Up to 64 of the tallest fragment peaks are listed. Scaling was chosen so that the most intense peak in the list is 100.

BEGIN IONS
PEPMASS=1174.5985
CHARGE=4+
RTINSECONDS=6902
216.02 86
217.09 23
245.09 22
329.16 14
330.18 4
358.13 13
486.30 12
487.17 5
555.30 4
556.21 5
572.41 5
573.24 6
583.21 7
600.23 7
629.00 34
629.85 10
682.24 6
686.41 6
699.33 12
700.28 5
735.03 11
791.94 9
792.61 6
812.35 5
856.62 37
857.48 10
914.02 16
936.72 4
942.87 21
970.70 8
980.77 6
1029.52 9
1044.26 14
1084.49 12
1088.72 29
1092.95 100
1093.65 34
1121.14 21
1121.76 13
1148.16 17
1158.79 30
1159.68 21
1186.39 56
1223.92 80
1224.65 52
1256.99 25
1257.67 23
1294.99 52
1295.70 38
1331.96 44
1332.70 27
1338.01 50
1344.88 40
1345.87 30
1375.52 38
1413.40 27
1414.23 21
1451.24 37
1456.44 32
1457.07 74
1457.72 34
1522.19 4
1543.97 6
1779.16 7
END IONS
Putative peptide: TNIPFLQNVLNNNQFLHGTVDTQFIDENPDLFNLRPVQNR
Confidence: 99%
Monoisotopic mass: 4694.3630 Da
Share of listed intensity explained: 43%
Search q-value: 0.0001
From protein: Pyruvate carboxylase (LOC108715122, A0A1L8GCZ4)
Position in protein: 457-496
Taxon: Xenopus laevis
Measured neutral mass: 4694.365 Da
Ion assignments: b2+ = 216.02; b3+ = 329.16; b5-H2O+ = 555.30; b5-NH3+ = 556.21; y9++ = 572.41; b5+ = 573.24; y10++ = 629.00; b6+ = 686.41; y12++ = 735.03; y13++ = 791.94; y14++ = 856.62; y15++ = 914.02; y24+++ = 942.87; y16++ = 970.70; y26+++ = 1029.52; y17++ = 1044.26; y29+++ = 1148.16; y19++ = 1158.79; y30+++ = 1186.39; y31+++ = 1223.92; y33+++ = 1294.99; y23++ = 1344.88; y35+++ = 1375.52; y24++ = 1413.40; y37+++ = 1456.44

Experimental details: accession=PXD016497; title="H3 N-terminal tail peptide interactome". Species sampled: Xenopus laevis. Recorded for this sample: material: egg extract; extract: biotinylated H3.3 N-terminal tail peptide pull-down, streptavidin beads. Proteins were proteolysed with trypsin. Fragmentation was carried out by HCD, with Orbitrap Fusion as the instrument. Fragment m/z values are accurate only to about 0.5.